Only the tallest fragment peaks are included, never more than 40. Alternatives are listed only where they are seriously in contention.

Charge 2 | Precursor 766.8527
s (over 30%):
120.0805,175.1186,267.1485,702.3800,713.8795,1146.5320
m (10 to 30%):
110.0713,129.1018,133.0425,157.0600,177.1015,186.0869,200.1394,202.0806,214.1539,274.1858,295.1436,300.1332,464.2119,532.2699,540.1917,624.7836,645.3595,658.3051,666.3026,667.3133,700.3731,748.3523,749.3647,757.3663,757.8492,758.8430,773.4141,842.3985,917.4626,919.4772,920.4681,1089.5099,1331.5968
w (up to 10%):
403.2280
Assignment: (+57.02)-GSGQGGDGSQLEEVR (prob. 65%)
Assigned peaks:
| m/z | ion |
|---|---|
| 175.12 | y1 |
| 274.19 | y2 |
| 403.23 | y3 |
| 532.27 | y4 |
| 645.36 | y5 |
| 773.41 | y6 |
| 917.46 | y8 |
| 1089.51 | y10 |
| 1146.53 | y11 |
| 666.30 | y13^2 |
| 202.08 | b2 |
| 757.85 | parent-H2O^2 |

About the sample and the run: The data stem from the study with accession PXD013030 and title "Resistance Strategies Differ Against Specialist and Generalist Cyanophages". Recorded for this sample: organism: Synechococcus; treatment: cyanophage infection. Proteins were proteolysed with trypsin. Instrument: Q Exactive; fragmentation: HCD.